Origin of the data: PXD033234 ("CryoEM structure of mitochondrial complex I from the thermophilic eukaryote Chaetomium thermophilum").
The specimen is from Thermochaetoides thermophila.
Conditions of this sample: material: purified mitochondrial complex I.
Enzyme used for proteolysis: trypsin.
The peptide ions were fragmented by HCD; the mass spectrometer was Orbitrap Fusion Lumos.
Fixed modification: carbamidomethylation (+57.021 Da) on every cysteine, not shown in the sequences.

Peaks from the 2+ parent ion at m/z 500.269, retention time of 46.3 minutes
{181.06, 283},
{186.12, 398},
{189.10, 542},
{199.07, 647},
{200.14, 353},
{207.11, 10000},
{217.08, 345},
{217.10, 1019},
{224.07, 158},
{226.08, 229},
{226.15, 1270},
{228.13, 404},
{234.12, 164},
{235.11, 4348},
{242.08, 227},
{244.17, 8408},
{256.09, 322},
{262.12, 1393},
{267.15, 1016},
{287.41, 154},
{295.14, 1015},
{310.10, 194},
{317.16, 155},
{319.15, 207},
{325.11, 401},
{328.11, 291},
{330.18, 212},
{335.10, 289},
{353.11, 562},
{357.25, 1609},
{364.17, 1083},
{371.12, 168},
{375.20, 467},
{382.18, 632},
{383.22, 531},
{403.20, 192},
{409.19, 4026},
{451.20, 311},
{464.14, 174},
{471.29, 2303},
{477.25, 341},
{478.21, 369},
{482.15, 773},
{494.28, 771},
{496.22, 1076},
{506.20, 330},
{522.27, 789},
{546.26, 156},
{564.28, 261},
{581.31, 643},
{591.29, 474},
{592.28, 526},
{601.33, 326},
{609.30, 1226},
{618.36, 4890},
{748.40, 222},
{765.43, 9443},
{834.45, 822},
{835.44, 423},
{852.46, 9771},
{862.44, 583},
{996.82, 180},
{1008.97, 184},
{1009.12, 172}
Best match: FSFFNLPK
How sure: 0.99
Alternative assignments: none found
Backbone bonds with an ion: 6 of 7
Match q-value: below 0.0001
From protein: Cytochrome oxidase c assembly-domain-containing protein (CTHT_0044980, G0S990)
Protein's organism: Chaetomium thermophilum
Measured neutral mass: 998.523 Da
Stretches of unproven order: P7-K8
Peak identities:
200.14  internal NL-CO
207.11  a2
217.10  b2-H2O
226.15  y2-H2O
228.13  internal NL
234.12  internal FN-CO
235.11  b2
244.17  y2
262.12  internal FN
267.15  internal FF-CO
295.14  internal FF
357.25  y3
364.17  b3-H2O
375.20  internal FNL
382.18  b3
383.22  y6^2
409.19  internal FFN
471.29  y4
496.22  internal SFFN
522.27  internal FFNL
601.33  y5-NH3
618.36  y5
748.40  y6-NH3
765.43  y6
834.45  y7-H2O
835.44  y7-NH3
852.46  y7